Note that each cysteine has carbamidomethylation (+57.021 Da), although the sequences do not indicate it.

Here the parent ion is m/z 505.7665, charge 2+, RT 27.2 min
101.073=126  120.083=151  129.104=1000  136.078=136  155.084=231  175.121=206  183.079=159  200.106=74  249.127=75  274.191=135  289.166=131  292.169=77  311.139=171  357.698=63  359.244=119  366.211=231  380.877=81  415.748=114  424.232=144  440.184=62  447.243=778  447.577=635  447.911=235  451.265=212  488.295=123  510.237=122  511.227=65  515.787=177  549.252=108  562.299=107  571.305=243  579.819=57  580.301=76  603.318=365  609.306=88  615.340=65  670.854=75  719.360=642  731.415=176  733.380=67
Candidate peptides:
* YKGIVCDR | high, 98%
PTMs: only the fixed ones | Intensity explained: 17% | Bond coverage: 4 of 7 | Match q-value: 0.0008 | Stretches of unproven order: G3-I4, V5-D7
Fragment ions:
175.121 y1
549.252 y4
719.360 y6
424.232 y7^2
292.169 b2
136.078 imm(Y)

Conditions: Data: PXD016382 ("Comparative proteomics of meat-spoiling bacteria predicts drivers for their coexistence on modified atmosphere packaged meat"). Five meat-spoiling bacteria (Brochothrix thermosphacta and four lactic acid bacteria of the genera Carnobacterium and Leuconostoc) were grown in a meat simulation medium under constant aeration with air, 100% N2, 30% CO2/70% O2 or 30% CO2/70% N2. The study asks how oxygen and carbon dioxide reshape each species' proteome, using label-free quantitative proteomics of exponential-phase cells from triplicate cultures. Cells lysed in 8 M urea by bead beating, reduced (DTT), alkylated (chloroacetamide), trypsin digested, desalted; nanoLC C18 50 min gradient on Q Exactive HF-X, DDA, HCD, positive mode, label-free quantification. Conditions of this sample: material: bacterial cells; medium: meat simulation medium; time: exponential growth phase. Protein cleavage by trypsin. Spectra were recorded on Q Exactive HF-X using HCD fragmentation.